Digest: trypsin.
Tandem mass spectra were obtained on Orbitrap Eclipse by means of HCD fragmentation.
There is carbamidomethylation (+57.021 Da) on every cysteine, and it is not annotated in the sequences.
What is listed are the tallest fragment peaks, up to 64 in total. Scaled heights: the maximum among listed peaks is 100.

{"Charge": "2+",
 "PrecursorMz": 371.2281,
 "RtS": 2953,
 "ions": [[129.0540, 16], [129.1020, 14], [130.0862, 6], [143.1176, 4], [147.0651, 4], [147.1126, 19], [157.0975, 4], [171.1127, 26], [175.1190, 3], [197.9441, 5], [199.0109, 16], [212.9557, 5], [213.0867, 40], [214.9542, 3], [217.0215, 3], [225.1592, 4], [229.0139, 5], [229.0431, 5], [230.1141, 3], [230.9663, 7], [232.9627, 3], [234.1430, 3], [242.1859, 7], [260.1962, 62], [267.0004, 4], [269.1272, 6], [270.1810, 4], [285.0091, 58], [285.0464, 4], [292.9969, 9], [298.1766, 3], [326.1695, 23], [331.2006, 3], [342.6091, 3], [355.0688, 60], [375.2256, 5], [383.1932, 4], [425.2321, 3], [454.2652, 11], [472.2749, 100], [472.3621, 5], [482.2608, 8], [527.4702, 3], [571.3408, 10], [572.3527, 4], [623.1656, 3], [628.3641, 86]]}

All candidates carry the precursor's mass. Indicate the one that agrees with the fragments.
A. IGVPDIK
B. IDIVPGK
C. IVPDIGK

Answer: A (IGVPDIK).

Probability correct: 99%
Marked peaks:
y4 472.2749
y6 628.3641
y2 260.1962
int PD 213.0867
b2 171.1127
int PDI 326.1695
y1 147.1126
y1-H2O 129.1020
y4-H2O 454.2652
y5 571.3408
b5 482.2608
a3 242.1859
y1-NH3 130.0862
y3 375.2256
b3 270.1810
a2 143.1176
int GV 157.0975